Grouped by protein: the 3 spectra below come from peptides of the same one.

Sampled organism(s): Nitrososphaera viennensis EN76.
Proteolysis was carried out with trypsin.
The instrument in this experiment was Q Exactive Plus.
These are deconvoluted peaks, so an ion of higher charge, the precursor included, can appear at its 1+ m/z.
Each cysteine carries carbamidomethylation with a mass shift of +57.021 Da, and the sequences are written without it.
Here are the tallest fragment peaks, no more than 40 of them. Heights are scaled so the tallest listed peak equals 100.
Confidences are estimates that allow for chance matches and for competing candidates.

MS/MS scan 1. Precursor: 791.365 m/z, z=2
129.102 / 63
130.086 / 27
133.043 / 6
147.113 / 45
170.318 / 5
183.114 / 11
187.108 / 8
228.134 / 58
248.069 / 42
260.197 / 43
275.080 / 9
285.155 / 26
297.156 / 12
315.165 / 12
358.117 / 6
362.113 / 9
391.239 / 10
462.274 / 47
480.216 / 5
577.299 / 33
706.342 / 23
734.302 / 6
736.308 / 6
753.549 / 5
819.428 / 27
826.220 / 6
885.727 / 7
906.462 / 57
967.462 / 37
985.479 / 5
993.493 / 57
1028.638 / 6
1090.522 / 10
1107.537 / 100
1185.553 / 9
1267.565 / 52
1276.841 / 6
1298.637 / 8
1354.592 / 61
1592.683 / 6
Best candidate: AGVSCNSSLEDAMLK
Reliability: 99%
Could also be: none close
Matched peaks:
  1107.537 y_10
  129.102 y_1-18
  1354.592 y_12
  228.134 b_3
  993.493 y_9
  906.462 y_8
  1267.565 y_11
  462.274 y_4
  147.113 y_1
  260.197 y_2
  248.069 internal SC
  577.299 y_5
  819.428 y_7
  130.086 y_1-17
  706.342 y_6
  297.156 b_4-18
  315.165 b_4
  391.239 y_3
  1090.522 y_10-17
  362.113 internal SCN
  275.080 internal CN
  187.108 internal VS
  133.043 Imm-C(cam)

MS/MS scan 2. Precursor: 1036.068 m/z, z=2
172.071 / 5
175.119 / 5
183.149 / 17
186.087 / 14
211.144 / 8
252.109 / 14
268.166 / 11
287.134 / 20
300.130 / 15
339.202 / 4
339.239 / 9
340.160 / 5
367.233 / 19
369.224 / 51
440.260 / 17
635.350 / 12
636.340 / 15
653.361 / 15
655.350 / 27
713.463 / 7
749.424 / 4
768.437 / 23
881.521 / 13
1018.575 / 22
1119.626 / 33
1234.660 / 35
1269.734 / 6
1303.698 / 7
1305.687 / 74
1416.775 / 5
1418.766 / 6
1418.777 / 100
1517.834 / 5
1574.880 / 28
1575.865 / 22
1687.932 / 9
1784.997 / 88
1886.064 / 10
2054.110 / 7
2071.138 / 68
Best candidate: ANTPIGVLADTHLLSQAPPR
Reliability: 99%
Could also be: none close
Matched peaks:
  1418.777 y_13
  1784.997 y_17
  1305.687 y_12
  2071.138 p
  369.224 y_3
  1234.660 y_11
  1119.626 y_10
  1574.880 y_15
  655.350 y_6
  768.437 y_7
  1018.575 y_9
  287.134 b_3
  367.233 internal PIGV
  183.149 internal PI-28
  440.260 y_4
  653.361 b_7
  636.340 b_7-17
  186.087 b_2
  881.521 y_8
  635.350 b_7-18
  268.166 internal PIG
  1886.064 y_18
  1687.932 y_16
  211.144 internal PI
  1303.698 b_13
  1416.775 b_14
  1517.834 y_14
  175.119 y_1
  749.424 b_8-17

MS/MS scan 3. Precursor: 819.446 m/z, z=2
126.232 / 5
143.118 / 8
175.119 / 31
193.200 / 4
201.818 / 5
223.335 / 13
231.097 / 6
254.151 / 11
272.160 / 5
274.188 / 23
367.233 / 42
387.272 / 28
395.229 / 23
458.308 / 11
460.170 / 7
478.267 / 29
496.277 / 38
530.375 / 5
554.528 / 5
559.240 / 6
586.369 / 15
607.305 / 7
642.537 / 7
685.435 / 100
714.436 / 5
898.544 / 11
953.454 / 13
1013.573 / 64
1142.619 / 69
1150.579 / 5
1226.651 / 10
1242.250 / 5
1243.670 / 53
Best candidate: [-17.0265]-QIGLTEDNVVQALVR
Reliability: 99%
Could also be: none close
Matched peaks:
  685.435 y_6
  1142.619 y_10
  1013.573 y_9
  1243.670 y_11
  367.233 a_4
  496.277 b_5
  175.119 y_1
  478.267 b_5-18
  387.272 y_3
  274.188 y_2
  395.229 b_4
  586.369 y_5
  953.454 b_9
  254.151 a_3
  458.308 y_4
  898.544 y_8
  1226.651 y_11-17
  607.305 b_6-18
  460.170 internal TEDN
  231.097 internal TE
  272.160 internal GLT

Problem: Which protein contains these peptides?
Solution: Glycerol-1-phosphate dehydrogenase [NAD(P)+] (egsA, A0A060HFS1).

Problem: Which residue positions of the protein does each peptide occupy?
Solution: AGVSCNSSLEDAMLK (53-67), ANTPIGVLADTHLLSQAPPR (149-168), QIGLTEDNVVQALVR (311-325).

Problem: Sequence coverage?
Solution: Coverage: 50 of 357 residues, 14%.